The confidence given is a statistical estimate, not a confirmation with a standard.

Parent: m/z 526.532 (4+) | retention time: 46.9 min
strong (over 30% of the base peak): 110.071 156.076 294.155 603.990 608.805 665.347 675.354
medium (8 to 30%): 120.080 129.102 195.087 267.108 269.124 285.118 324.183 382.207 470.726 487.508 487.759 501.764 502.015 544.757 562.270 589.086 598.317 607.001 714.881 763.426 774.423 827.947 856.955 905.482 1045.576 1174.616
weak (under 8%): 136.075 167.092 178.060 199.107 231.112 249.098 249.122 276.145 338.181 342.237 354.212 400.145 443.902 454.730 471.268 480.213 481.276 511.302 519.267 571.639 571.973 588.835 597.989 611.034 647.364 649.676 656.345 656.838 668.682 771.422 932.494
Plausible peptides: {"VGHPGNLVIKQRFSGIDEH": 0.99}
Intensity explained: 80% | Source protein: Nidogen-1 (NID1, P14543) | Order taken from the database: G5-N6, Q11-I16
Labelled peaks:
603.990,y16³⁺
110.071,imm. H
665.347,y11²⁺
156.076,y1
294.155,b3
675.354,b7
608.805,y10²⁺
129.102,a2
285.118,y2
487.759,y17⁴⁺ isotope
487.508,y17⁴⁺
267.108,y2-H2O
714.881,y12²⁺
195.087,internal GH
544.757,y9²⁺
774.423,b8
562.270,b6
856.955,y15²⁺
501.764,y18⁴⁺
120.080,imm. F
607.001,b17³⁺
905.482,y16²⁺
502.015,y18⁴⁺ isotope
269.124,internal PGN
382.207,internal PGNL
771.422,y13²⁺
481.276,internal PGNLV
571.973,y15³⁺ isotope
167.092,internal GH-CO
668.682,y18³⁺
519.267,internal QRFS
338.181,b7²⁺
276.145,b3-H2O
649.676,y17³⁺
656.345,y11-H2O²⁺
443.902,y11³⁺
400.145,y3
571.639,y15³⁺
656.838,y11-NH3²⁺
647.364,a7

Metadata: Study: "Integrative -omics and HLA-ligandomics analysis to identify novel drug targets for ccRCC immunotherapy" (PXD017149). The sample is from Homo sapiens. Sample conditions: material: tumor tissue; clinical group: clear cell renal cell carcinoma; extract: HLA class II peptides (Tü39 and L243 immunoprecipitation). No digest: the peptides were measured without adding a protease. Acquired on LTQ Orbitrap with HCD.